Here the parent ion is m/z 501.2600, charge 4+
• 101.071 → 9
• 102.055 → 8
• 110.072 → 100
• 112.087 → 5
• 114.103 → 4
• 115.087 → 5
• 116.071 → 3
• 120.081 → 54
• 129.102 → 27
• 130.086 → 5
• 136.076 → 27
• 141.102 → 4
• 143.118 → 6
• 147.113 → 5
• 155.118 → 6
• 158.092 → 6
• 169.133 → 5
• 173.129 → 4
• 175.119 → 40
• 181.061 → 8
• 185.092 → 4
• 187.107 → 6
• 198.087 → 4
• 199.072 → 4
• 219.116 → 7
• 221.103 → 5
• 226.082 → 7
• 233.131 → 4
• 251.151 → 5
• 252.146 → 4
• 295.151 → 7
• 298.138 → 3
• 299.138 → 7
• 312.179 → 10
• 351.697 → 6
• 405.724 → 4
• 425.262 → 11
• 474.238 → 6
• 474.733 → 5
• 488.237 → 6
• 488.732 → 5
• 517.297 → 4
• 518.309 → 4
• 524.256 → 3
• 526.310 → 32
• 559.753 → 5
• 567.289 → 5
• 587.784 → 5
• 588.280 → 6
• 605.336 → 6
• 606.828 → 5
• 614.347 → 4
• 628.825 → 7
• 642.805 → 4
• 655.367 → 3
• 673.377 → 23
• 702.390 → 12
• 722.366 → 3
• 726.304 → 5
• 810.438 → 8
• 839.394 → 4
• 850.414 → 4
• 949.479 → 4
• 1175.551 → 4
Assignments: 175.119: y1 | 312.179: y2 | 425.262: y3 | 526.310: y4 | 673.377: y5 | 810.438: y6 | 405.724: y6++ | 158.092: y1-NH3 | 295.151: y2-NH3 | 655.367: y5-H2O | 226.082: b2-H2O | 726.304: b6-NH3 | 839.394: b7-NH3 | 488.237: b8-H2O++ | 488.732: b8-NH3++ | 1175.551: b10-NH3 | 587.784: b10-H2O++ | 588.280: b10-NH3++ | 101.071: a1 | 251.151: internal LH | 102.055: Imm-E | 110.072: Imm-H | 112.087: Imm-R-NH3 | 120.081: Imm-F
Shortlist:
1. QDVEDRLHAQHFTLHR - 0.90
Modified residues: none
Molecular formula: C86H132N30O26
Precursor error: +9.0 ppm
Bond coverage: 6 of 15
Source protein: Multimerin-2 (MMRN2, Q9H8L6)
Species: Homo sapiens
Observed mass: 2001.011 Da

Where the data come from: Taxon: Homo sapiens. Cells stimulated with interleukin 1-beta, fractionated into cytoplasmic fraction; proteins digested for bottom-up data-dependent LC-MS/MS on a Q Exactive Orbitrap; MaxQuant label-free quantification. The sample: strain: HUVEC (primary human umbilical vein endothelial cells); material: endothelial cells; treatment: interleukin 1-beta; extract: cytoplasmic fraction; method: Q Exactive, data-dependent acquisition, label-free. Enzyme: trypsin. Fragmentation was done with HCD.